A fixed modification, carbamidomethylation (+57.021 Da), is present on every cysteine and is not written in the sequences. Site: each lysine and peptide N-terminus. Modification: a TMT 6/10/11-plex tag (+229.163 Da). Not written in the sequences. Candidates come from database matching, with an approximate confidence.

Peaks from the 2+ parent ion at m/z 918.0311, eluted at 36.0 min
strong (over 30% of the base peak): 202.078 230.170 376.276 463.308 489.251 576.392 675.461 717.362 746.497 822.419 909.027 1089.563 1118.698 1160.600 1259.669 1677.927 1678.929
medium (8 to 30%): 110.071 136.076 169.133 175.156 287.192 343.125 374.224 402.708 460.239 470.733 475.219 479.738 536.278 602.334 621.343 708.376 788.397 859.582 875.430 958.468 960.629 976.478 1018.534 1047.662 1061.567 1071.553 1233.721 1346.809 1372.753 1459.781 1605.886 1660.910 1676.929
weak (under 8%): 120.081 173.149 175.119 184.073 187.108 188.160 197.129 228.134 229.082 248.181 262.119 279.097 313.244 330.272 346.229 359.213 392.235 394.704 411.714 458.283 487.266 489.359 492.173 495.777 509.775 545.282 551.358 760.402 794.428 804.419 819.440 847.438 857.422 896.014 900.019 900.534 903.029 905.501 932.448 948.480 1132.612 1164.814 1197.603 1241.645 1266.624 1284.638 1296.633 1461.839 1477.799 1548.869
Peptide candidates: {"GSDLDASTLAVISK": "near certain"}
Modified residues: only the fixed ones
Formula: C74[13C]8H141N17[15N]2O27
Matched intensity: 62%
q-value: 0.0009
Observed mass: 1834.048 Da
Peaks accounted for: y1 (376.276); y2 (463.308); y3 (576.392); y4 (675.461); y5 (746.497); y6 (859.582); y7 (960.629); y8 (1047.662); y9 (1118.698); y10 (1233.721); y11 (1346.809); y12 (1461.839); y13 (1548.869); b1 (287.192); b2 (374.224); b3 (489.251); b4 (602.334); b5 (717.362); b6 (788.397); b7 (875.430); b8 (976.478); b9 (1089.563); b10 (1160.600); b11 (1259.669); b12 (1372.753); b13 (1459.781); b7-H2O (857.422); b8-H2O (958.468); b9-H2O (1071.553); a2 (346.229); a6 (760.402); a7 (847.438); a8 (948.480); a9 (1061.567); a10 (1132.612); precursor-H2O++ (909.027); cleaved tag (230.170)

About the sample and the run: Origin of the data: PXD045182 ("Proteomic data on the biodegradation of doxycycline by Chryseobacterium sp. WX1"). Sample source (organism): Chryseobacterium sp. P567. The sample: strain: WX1; material: cells; time: 24 h; medium: doxycycline degradation medium. Proteins were subjected to digestion with trypsin. The peptide ions were fragmented by HCD; the mass spectrometer was Orbitrap Exploris 480.